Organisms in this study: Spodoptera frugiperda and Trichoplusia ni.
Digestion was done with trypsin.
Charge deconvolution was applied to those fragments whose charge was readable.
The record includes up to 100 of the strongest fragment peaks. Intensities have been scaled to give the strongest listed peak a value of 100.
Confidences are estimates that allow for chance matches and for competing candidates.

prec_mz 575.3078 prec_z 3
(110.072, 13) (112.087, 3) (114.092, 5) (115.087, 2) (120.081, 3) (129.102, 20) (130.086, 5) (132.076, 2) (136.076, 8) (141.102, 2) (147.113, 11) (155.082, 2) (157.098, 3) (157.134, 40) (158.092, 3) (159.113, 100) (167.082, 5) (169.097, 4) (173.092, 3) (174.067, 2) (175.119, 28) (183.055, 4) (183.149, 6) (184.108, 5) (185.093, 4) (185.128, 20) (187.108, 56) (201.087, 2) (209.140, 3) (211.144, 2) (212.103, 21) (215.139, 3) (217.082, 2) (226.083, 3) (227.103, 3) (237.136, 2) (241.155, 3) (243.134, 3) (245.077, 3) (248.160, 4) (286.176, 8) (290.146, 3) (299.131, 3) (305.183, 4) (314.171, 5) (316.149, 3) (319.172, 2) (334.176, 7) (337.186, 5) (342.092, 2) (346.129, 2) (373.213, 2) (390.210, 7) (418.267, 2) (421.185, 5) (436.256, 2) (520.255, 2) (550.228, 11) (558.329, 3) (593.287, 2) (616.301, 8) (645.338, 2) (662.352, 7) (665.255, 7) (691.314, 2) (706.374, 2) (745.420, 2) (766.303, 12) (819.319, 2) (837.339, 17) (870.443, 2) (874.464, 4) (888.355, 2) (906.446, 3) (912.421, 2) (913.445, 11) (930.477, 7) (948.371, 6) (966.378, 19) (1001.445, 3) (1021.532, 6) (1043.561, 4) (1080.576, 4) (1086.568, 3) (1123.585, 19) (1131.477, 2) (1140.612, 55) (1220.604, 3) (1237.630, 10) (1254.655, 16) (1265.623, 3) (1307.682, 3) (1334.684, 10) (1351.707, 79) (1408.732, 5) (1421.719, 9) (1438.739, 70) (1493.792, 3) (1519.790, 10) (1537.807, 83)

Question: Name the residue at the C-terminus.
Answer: R, arginine.

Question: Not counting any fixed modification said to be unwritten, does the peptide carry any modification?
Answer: The answer is no.

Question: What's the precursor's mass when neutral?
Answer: With 1.00728 as the proton mass, (m/z − 1.00728) × 3 = 1722.902 Da.

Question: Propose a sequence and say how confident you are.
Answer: SVVSPNPIGTRPETNR
Estimated probability: 0.99

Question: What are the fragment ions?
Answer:
159.113 a2
1537.807 y14
1351.707 y12
1438.739 y13
187.108 b2
1140.612 y10
175.119 y1
212.103 int. PN
1123.585 y10-NH3
1254.655 y11
913.445 y8-NH3
1519.790 y14-H2O
1237.630 y11-NH3
1421.719 y13-NH3
286.176 b3
616.301 y5
930.477 y8
390.210 y3
183.149 int. PI-CO
184.108 int. PN-CO
167.082 int. SP-H2O
1043.561 y9
169.097 b2-H2O
185.093 int. SP
227.103 int. PE
158.092 y1-NH3
157.098 int. SP-CO
112.087 imm(R-NH3)
211.144 int. PI

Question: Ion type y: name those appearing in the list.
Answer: y1, y3, y5, y8, y9, y10, y11, y12, y13 and y14.